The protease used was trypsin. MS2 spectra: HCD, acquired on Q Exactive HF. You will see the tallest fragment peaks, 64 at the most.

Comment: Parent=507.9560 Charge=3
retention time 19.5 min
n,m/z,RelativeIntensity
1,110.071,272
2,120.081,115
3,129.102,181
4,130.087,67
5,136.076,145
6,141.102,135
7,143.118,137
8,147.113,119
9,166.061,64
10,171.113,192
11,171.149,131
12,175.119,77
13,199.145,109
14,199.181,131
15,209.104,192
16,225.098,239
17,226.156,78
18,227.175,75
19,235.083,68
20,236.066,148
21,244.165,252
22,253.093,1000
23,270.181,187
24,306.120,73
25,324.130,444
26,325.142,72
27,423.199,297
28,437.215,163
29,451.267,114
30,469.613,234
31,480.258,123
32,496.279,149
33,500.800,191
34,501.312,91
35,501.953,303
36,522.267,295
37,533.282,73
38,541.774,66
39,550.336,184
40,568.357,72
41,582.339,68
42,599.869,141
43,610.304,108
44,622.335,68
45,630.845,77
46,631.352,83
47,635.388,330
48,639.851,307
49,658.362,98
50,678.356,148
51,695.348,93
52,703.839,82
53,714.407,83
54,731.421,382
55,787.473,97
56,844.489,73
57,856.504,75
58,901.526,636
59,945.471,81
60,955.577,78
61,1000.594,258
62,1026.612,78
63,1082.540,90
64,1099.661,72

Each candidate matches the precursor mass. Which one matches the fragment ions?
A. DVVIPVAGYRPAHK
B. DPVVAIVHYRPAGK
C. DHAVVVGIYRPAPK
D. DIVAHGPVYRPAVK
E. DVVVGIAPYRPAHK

Which one? C, DHAVVVGIYRPAPK. b and y ions with a match: 1 for A, 1 for B, 18 for C, 1 for D and 1 for E.

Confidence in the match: confident, 99%
Labelled peaks: 110.07 imm H | 129.10 y1-H2O | 130.09 y1-NH3 | 136.08 imm Y | 143.12 int AV-CO | 147.11 y1 | 171.11 int AV | 171.15 int VV-CO | 199.15 int VV | 209.10 int HA | 225.10 a2 | 226.16 y2-H2O | 235.08 b2-H2O | 244.17 y2 | 253.09 b2 | 270.18 int AVV | 306.12 b3-H2O | 324.13 b3 | 423.20 b4 | 451.27 y8++ | 469.61 y13+++ | 500.80 y9++ | 501.95 precursor-H2O+++ | 522.27 b5 | 550.34 y10++ | 568.36 y5 | 599.87 y11++ | 630.85 b12-H2O++ | 631.35 b12-H2O++ iso1 | 635.39 y12++ | 639.85 b12++ | 678.36 b7 | 731.42 y6 | 901.53 y8 | 1000.59 y9 | 1099.66 y10